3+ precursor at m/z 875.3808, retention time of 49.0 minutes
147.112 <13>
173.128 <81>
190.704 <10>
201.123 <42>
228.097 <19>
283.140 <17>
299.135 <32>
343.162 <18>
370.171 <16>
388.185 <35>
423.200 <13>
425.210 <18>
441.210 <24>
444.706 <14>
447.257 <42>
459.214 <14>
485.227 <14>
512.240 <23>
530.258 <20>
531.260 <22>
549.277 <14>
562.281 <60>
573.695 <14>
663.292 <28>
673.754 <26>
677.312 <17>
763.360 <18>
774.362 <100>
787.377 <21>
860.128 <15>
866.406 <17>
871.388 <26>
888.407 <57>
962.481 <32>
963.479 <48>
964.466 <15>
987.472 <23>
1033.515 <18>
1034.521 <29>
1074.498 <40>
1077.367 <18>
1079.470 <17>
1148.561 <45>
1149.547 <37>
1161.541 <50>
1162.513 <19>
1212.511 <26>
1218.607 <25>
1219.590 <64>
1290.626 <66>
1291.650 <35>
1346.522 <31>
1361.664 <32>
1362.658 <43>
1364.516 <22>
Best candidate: TVNYDSHDETDSVSSVNPDN[Deamidated]GKDK
Chance of being right: 0.85
Lower-ranked matches: none close
Precursor error: +1.8 ppm; Share of listed intensity explained: 44%; Bonds covered: 11 of 23; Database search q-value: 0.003; Precursor neutral mass: 2623.121 Da
Fragment annotation:
  147.112 y_1
  173.128 a_2
  201.123 b_2
  388.185 internal SSVN
  444.706 y_8++
  447.257 y_4
  485.227 y_9-H2O++
  562.281 y_5
  673.754 b_12-H2O++
  677.312 y_6
  774.362 y_7
  871.388 y_8-NH3
  888.407 y_8
  987.472 y_9
  1074.498 y_10
  1161.541 y_11
  1212.511 y_22++
  1346.522 b_12-H2O
  1364.516 b_12

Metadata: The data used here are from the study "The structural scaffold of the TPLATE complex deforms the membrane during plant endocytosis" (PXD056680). Derived from Arabidopsis thaliana. Protein cleavage by trypsin.